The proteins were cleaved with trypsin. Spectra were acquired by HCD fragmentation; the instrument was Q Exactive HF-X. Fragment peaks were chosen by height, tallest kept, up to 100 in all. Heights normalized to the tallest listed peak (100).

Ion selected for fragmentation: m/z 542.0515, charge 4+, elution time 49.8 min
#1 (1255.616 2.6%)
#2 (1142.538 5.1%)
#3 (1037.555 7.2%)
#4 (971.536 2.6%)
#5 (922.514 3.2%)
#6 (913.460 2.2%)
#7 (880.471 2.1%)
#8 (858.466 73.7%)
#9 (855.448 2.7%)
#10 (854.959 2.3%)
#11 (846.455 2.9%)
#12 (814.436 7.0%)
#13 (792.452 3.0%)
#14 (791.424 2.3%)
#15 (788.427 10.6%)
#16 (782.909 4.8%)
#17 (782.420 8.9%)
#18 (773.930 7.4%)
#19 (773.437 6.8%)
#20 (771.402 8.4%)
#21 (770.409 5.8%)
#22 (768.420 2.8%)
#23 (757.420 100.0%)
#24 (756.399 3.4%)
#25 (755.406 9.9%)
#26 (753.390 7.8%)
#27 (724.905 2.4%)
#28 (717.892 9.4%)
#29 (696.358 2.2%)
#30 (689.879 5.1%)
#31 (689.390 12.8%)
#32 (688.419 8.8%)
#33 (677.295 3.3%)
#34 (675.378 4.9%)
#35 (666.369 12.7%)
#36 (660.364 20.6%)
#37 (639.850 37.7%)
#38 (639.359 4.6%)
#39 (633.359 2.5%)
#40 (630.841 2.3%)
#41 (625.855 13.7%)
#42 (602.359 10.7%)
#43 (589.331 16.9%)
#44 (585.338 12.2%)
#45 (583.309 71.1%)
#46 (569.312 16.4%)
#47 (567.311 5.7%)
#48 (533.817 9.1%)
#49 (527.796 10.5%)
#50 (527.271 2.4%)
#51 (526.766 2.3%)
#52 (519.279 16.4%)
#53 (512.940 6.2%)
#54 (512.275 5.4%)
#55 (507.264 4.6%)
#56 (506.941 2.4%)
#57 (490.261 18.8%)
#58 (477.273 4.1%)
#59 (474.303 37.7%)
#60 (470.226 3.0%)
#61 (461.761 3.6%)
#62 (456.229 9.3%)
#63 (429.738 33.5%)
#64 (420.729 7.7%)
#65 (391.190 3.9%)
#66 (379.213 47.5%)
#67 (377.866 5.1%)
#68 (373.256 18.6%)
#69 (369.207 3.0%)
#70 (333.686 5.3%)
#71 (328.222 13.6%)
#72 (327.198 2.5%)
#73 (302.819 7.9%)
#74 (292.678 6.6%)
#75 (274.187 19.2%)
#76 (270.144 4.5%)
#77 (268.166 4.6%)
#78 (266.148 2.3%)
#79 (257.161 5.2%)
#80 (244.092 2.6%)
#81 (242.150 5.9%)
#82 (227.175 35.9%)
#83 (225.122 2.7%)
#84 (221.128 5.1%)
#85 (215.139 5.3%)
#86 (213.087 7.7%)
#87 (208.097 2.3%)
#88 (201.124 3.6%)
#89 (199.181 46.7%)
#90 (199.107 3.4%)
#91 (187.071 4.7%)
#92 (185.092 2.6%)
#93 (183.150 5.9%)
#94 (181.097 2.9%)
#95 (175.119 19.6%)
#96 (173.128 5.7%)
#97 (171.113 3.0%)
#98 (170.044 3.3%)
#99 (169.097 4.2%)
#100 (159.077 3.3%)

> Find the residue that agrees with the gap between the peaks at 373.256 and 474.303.
The residue matching the gap of 101.047 is threonine (T), residue mass 101.048.

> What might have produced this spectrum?
ILFRGTPHDQLVGEQTVVR
Probability correct: 99%

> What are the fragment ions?
175.119 -> y1, 274.187 -> y2, 373.256 -> y3, 474.303 -> y4, 602.359 -> y5, 788.427 -> y7, 227.175 -> b2, 688.419 -> b6, 922.514 -> b8, 461.761 -> b8++, 1037.555 -> b9, 519.279 -> b9++, 583.309 -> b10++, 639.850 -> b11++, 689.390 -> b12++, 717.892 -> b13++, 782.420 -> b14++, 846.455 -> b15++, 257.161 -> y2-NH3, 585.338 -> y5-NH3, 292.678 -> y5-H2O++, 770.409 -> y7-H2O, 771.402 -> y7-NH3, 630.841 -> b11-H2O++, 199.181 -> a2
Probable second peptide in the scan: LITPAVVSER [z=2] - 328.222 -> b3, 391.190 -> y3, 490.261 -> y4, 589.331 -> y5, 660.364 -> y6, 757.420 -> y7, 858.466 -> y8